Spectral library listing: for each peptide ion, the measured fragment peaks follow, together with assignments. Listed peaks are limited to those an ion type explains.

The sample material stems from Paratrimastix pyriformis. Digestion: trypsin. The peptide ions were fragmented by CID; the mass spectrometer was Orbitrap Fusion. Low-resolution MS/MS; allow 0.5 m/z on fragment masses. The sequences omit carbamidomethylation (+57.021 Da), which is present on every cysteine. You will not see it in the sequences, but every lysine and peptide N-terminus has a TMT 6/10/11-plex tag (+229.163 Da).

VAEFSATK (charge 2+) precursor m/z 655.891
mass=301.3, height=37 [a1]
mass=329.3, height=71 [b1]
mass=372.3, height=6 [a2]
mass=376.3, height=32 [y1]
mass=377.3, height=11 [y1+i]
mass=400.4, height=40 [b2]
mass=401.3, height=14 [b2+i]
mass=477.3, height=34 [y2]
mass=501.4, height=12 [a3]
mass=529.3, height=100 [b3]
mass=548.3, height=27 [y3]
mass=635.4, height=54 [y4]
mass=647.3, height=74 [p-18^2]
mass=676.3, height=26 [b4]
mass=763.4, height=19 [b5]
mass=764.5, height=27 [y5-18]
mass=782.4, height=51 [y5]
mass=816.3, height=6 [b6-18]
mass=817.4, height=10 [b6-17]
mass=834.4, height=13 [b6]
mass=894.5, height=9 [y6-17]
mass=911.4, height=25 [y6]
mass=935.4, height=8 [b7]
mass=982.5, height=54 [y7]
Certainty: 99%

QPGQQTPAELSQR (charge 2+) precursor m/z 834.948
mass=330.2, height=12 [a1]
mass=358.2, height=42 [b1]
mass=359.2, height=2 [b1+i]
mass=390.2, height=2 [y3]
mass=494.1, height=3 [b3-18]
mass=503.3, height=16 [y4]
mass=512.1, height=3 [b3]
mass=632.3, height=1 [y5]
mass=640.4, height=7 [b4]
mass=656.2, height=11 [y12^2]
mass=740.3, height=2 [a5]
mass=768.3, height=6 [b5]
mass=783.3, height=3 [y7-17]
mass=800.4, height=18 [y7]
mass=801.4, height=2 [y7+i]
mass=826.2, height=27 [p-18^2]
mass=869.3, height=12 [b6]
mass=901.3, height=8 [y8]
mass=1029.4, height=7 [y9]
mass=1037.6, height=2 [b8]
mass=1157.5, height=3 [y10]
mass=1166.7, height=15 [b9]
mass=1214.6, height=2 [y11]
mass=1279.7, height=5 [b10]
mass=1293.7, height=2 [y12-18]
mass=1294.6, height=4 [y12-17]
mass=1311.7, height=100 [y12]
mass=1312.7, height=11 [y12+i]
mass=1494.7, height=3 [b12]
Certainty: 99%

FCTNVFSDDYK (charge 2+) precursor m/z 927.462
mass=376.2, height=19 [y1]
mass=509.2, height=10 [a2]
mass=537.2, height=13 [b2]
mass=539.2, height=100 [y2]
mass=654.3, height=53 [y3]
mass=752.3, height=32 [b4]
mass=753.3, height=9 [b4+i]
mass=851.4, height=42 [b5]
mass=856.3, height=24 [y5]
mass=918.3, height=24 [p-18^2]
mass=998.5, height=23 [b6]
mass=1003.5, height=45 [y6]
mass=1102.6, height=15 [y7]
mass=1200.6, height=54 [b8]
mass=1201.6, height=12 [b8+i]
mass=1216.7, height=13 [y8]
mass=1315.6, height=96 [b9]
mass=1316.5, height=16 [b9+i]
mass=1317.6, height=17 [y9]
mass=1477.7, height=11 [y10]
mass=1478.6, height=19 [b10]
Certainty: 99%

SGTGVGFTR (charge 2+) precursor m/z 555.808
mass=175.1, height=13 [y1]
mass=289.2, height=4 [a1]
mass=317.2, height=10 [b1]
mass=374.2, height=7 [b2]
mass=406.2, height=8 [y3-17]
mass=447.3, height=4 [a3]
mass=463.1, height=8 [y4-17]
mass=475.2, height=11 [b3]
mass=480.2, height=10 [y4]
mass=514.1, height=3 [b4-18]
mass=532.2, height=21 [b4]
mass=546.8, height=100 [p-18^2]
mass=579.3, height=3 [y5]
mass=603.3, height=12 [a5]
mass=631.3, height=41 [b5]
mass=636.3, height=14 [y6]
mass=688.3, height=52 [b6]
mass=689.4, height=3 [b6+i]
mass=737.3, height=9 [y7]
mass=794.3, height=23 [y8]
mass=835.3, height=53 [b7]
mass=918.4, height=5 [b8-18]
mass=936.3, height=32 [b8]
Certainty: 99%

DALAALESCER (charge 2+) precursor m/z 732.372
mass=304.2, height=4 [y2]
mass=345.3, height=62 [b1]
mass=388.3, height=18 [a2]
mass=416.2, height=52 [b2]
mass=447.2, height=8 [y3-17]
mass=464.2, height=5 [y3]
mass=501.3, height=14 [a3]
mass=529.3, height=72 [b3]
mass=530.2, height=4 [b3+i]
mass=534.1, height=14 [y4-17]
mass=551.2, height=99 [y4]
mass=552.0, height=9 [y4+i]
mass=572.4, height=5 [a4]
mass=600.3, height=74 [b4]
mass=671.3, height=86 [b5]
mass=672.3, height=6 [b5+i]
mass=680.1, height=23 [y5]
mass=723.4, height=67 [p-18^2]
mass=756.4, height=5 [a6]
mass=784.5, height=57 [b6]
mass=793.3, height=28 [y6]
mass=864.4, height=59 [y7]
mass=885.5, height=6 [a7]
mass=913.6, height=100 [b7]
mass=935.5, height=82 [y8]
mass=982.6, height=8 [b8-18]
mass=1000.5, height=16 [b8]
mass=1048.6, height=47 [y9]
mass=1119.6, height=67 [y10]
mass=1120.5, height=11 [y10+i]
mass=1160.6, height=9 [b9]
mass=1289.7, height=26 [b10]
mass=1290.6, height=4 [b10+i]
Certainty: 99%

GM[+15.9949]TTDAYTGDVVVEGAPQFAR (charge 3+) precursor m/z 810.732
mass=618.3, height=100 [y5]
mass=619.3, height=38 [y5+i]
mass=630.2, height=23 [b10^2]
mass=679.5, height=65 [b11^2]
mass=689.3, height=34 [y6]
mass=690.3, height=10 [y6+i]
mass=728.6, height=51 [b12^2]
mass=746.4, height=65 [y7]
mass=747.4, height=31 [y7+i]
mass=778.4, height=63 [b13^2]
mass=822.3, height=16 [b6]
mass=823.4, height=6 [b6+i]
mass=871.6, height=54 [b15^2]
mass=907.3, height=93 [b16^2]
mass=974.5, height=28 [y9]
mass=975.3, height=6 [y9+i]
mass=985.4, height=13 [b7]
mass=986.4, height=7 [b7+i]
mass=1073.6, height=13 [y10]
mass=1258.7, height=6 [b10]
mass=1259.8, height=6 [b10+i]
mass=1357.7, height=13 [b11]
mass=1358.7, height=8 [b11+i]
mass=1456.7, height=7 [b12]
Certainty: 99%